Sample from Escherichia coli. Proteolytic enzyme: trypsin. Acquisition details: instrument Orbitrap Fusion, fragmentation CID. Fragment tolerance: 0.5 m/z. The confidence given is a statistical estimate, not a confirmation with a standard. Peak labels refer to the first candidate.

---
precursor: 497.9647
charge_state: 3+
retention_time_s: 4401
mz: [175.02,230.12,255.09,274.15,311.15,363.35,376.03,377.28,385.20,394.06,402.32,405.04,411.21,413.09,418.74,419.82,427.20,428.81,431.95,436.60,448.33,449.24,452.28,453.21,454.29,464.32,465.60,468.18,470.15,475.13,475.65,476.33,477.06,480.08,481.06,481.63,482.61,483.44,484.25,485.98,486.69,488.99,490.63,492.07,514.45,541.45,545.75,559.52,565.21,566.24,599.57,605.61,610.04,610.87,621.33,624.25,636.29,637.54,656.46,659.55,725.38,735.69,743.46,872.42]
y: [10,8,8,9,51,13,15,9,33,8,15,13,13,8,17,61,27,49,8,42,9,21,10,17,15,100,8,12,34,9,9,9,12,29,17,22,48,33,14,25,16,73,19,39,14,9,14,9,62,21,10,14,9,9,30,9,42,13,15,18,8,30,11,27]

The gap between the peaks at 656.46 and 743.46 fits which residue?
The residue mass of serine (S) is 87.03, which matches the gap of 87.00.

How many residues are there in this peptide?
Residues: 11.

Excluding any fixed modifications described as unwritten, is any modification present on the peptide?
Yes, the peptide is modified: a TMT 6/10/11-plex tag on the N-terminus.

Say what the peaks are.
y1 +R = 175.02 | y2 +V = 274.15 | y3 +Q = 402.32 | y4 +Y = 565.21 | y5 +A = 636.29 | y7++ +SL = 418.74 | y8++ +V = 468.18 | b4 = 656.46 | b5 +S = 743.46 | b6++ +L = 428.81 | b7++ +A = 464.32 | b8++ +Y = 545.75 | b9++ +Q = 610.04 | b10++ +V = 659.55 | b5-H2O = 725.38 | b6-H2O++ = 419.82 | prec-H2O+++ = 492.07 | y4 isotope = 566.24

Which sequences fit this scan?
(tmt)-DLVVSLAYQVR
P(correct): 99%

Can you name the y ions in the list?
y1, y2, y3, y4, y5, y7 and y8.